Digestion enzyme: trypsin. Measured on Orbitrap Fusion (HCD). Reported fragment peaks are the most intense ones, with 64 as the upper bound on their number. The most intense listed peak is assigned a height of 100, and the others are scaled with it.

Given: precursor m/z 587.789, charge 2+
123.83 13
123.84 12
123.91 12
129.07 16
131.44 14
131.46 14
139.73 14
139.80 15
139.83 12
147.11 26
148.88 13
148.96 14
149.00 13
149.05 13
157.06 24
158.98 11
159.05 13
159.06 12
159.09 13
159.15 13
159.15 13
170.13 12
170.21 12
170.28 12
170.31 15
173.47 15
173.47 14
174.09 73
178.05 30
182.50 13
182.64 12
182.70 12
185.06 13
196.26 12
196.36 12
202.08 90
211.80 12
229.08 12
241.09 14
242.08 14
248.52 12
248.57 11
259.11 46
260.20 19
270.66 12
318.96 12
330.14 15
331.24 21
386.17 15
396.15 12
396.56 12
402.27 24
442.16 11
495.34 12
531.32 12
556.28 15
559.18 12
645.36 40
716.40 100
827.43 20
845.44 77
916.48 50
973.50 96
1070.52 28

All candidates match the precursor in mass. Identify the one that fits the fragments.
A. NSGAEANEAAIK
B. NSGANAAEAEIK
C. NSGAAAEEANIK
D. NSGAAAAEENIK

Option A. The number of matched b and y ions is 13 for A, 8 for B, 8 for C and 8 for D.

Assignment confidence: 99%
Ions assigned: y1 (147.11) | y2 (260.20) | y3 (331.24) | y4 (402.27) | y5 (531.32) | y6 (645.36) | y7 (716.40) | y8 (845.44) | y9 (916.48) | y10 (973.50) | b2 (202.08) | b3 (259.11) | b4 (330.14) | y8-H2O (827.43) | b2-NH3 (185.06) | b3-H2O (241.09) | b3-NH3 (242.08) | b5-NH3 (442.16) | a2 (174.09) | internal GA (129.07) | internal AEAN (386.17)